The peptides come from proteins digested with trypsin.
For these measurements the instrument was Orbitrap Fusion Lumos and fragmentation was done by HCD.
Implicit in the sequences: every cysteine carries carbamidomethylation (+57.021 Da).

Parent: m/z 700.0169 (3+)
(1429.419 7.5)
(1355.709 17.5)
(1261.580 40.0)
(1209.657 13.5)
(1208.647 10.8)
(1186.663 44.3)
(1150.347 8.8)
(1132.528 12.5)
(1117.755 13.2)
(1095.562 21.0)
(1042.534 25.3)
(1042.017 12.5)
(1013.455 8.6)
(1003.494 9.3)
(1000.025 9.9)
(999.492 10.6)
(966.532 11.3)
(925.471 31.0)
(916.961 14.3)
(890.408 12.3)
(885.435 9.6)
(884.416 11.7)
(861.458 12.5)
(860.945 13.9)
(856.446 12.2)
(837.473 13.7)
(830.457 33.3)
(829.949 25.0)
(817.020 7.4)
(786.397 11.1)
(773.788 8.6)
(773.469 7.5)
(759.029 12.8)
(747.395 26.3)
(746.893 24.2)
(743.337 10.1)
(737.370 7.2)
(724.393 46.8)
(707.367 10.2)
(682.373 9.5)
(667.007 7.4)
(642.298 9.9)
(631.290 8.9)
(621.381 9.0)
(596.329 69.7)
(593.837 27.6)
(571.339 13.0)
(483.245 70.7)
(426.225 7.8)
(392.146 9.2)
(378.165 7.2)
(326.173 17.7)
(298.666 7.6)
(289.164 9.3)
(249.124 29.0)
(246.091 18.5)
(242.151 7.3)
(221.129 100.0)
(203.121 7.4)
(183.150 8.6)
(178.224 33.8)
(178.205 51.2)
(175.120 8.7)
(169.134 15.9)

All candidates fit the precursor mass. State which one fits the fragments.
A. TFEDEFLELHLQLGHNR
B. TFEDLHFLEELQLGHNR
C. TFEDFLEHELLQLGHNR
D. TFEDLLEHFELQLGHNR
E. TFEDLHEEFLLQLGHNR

B

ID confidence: almost certain
Peaks accounted for: 175.120: y1, 289.164: y2, 426.225: y3, 483.245: y4, 596.329: y5, 298.666: y5 2+, 724.393: y6, 837.473: y7, 966.532: y8, 1095.562: y9, 1208.647: y10, 1355.709: y11, 746.893: y12 2+, 860.945: y14 2+, 925.471: y15 2+, 249.124: b2, 378.165: b3, 743.337: b6, 890.408: b7, 1003.494: b8, 1132.528: b9, 1261.580: b10, 631.290: b10 2+, 707.367: y6-NH3, 916.961: y15-NH3 2+, 221.129: a2, 242.151: internal-LQ, 392.146: internal-FED, 747.395: y12 2+ 13C, 1209.657: y10 13C